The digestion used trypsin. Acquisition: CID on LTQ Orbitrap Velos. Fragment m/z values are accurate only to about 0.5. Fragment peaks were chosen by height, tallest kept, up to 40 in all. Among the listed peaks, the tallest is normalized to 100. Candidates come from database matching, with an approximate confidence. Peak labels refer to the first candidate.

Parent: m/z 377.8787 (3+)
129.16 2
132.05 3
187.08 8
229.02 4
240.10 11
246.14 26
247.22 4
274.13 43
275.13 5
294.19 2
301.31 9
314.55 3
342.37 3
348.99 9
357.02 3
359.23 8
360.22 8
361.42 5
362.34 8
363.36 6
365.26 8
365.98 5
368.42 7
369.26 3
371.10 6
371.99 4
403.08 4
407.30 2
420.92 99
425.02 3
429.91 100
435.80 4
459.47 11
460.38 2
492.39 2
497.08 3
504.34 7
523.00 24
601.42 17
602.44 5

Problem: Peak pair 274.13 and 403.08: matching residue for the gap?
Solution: It works out to 128.95, which fits glutamate (E) (residue mass 129.04).

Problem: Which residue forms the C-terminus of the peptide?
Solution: Lysine, symbol K.

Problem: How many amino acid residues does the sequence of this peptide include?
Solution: It has 9 residues.

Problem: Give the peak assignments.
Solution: 294.19 (y2 +FK) | 407.30 (y3 +I) | 504.34 (y4 +P) | 601.42 (y5 +P) | 301.31 (y5 2+) | 365.26 (y6 2+ +K) | 429.91 (y7 2+ +E) | 523.00 (y8 2+ +W) | 348.99 (y8 3+) | 274.13 (b2 +SW) | 403.08 (b3 +E) | 420.92 (y7-H2O 2+) | 246.14 (a2) | 602.44 (y5 isotope)

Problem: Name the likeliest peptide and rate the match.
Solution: SWEKPPIFK, probability 99%

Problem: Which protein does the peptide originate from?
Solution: Phosphoribosylformylglycinamidine cyclo-ligase (purG, Q18CW2), residues 272 to 280.